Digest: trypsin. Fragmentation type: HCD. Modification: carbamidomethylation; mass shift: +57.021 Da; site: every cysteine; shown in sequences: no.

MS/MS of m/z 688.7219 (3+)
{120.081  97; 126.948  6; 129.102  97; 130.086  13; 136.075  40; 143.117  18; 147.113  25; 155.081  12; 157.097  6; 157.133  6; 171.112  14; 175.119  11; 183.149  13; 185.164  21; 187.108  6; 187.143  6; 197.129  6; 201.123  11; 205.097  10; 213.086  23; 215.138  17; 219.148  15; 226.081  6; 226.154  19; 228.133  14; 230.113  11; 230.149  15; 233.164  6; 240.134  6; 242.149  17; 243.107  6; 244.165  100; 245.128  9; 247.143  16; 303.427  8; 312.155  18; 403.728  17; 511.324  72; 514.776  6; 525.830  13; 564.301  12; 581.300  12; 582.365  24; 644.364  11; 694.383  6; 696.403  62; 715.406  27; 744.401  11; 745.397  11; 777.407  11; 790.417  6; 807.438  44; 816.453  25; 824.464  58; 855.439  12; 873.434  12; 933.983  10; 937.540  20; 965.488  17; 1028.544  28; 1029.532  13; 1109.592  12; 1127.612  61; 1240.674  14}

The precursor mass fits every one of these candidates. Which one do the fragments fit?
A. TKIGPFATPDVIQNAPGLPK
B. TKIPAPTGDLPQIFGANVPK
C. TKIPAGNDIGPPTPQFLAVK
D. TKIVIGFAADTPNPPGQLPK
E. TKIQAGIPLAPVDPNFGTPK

A, that is, TKIGPFATPDVIQNAPGLPK.

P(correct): 99%
Assignments:
F immonium	120.081
y(1)-H2O	129.102
y(1)-NH3	130.086
int IG-CO	143.117
y(1)	147.113
int GP	155.081
int IG	171.112
int PD	213.086
y(2)-H2O	226.154
b(2)	230.149
int IQ	242.149
int QN	243.107
y(2)	244.165
int PF	245.128
int PDV	312.155
y(5)	511.324
b(10)²⁺	514.776
b(11)²⁺	564.301
y(6)	582.365
y(7)	696.403
b(7)	715.406
b(15)²⁺	777.407
y(8)-NH3	807.438
b(8)	816.453
y(8)	824.464
y(9)	937.540
b(10)	1028.544
b(11)-H2O	1109.592
b(11)	1127.612
b(12)	1240.674